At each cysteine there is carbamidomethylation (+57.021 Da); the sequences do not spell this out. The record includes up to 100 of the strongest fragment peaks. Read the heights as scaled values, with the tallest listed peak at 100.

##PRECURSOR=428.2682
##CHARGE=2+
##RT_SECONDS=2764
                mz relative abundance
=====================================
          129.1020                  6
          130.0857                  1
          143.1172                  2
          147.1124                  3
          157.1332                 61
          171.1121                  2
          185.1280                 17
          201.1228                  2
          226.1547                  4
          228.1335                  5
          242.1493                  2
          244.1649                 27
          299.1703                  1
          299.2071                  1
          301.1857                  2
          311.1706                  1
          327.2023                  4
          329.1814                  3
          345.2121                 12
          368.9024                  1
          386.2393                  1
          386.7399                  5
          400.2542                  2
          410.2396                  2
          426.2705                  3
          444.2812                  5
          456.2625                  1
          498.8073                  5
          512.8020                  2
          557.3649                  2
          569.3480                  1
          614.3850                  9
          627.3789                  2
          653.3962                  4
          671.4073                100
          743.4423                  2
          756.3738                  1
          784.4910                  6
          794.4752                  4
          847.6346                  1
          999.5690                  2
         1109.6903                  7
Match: ALGGIVTPK
ID confidence: near certain, 99%
PTMs: none; Formula: C39H70N10O11; Calculated monoisotopic mass: 854.5226 Da; Error: -0.8 ppm; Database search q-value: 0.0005; Protein match: Tectonic-2 (TCTN2, Q96GX1); Location: 342-350; Species: Homo sapiens
Fragment annotation: 129.1020 = y1-H2O | 130.0857 = y1-NH3 | 143.1172 = internal LG-CO | 147.1124 = y1 | 157.1332 = a2 | 171.1121 = internal LG | 185.1280 = b2 | 201.1228 = internal VT | 226.1547 = y2-H2O | 228.1335 = internal LGG | 242.1493 = b3 | 244.1649 = y2 | 299.1703 = b4 | 327.2023 = y3-H2O | 345.2121 = y3 | 426.2705 = y4-H2O | 444.2812 = y4 | 557.3649 = y5 | 614.3850 = y6 | 653.3962 = y7-H2O | 671.4073 = y7 | 784.4910 = y8

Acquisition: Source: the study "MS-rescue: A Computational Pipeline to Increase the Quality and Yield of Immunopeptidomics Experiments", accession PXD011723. The sample comes from Homo sapiens. Keep in mind that nobody digested this sample with a protease before measuring it. Spectrometer: Orbitrap Fusion Lumos.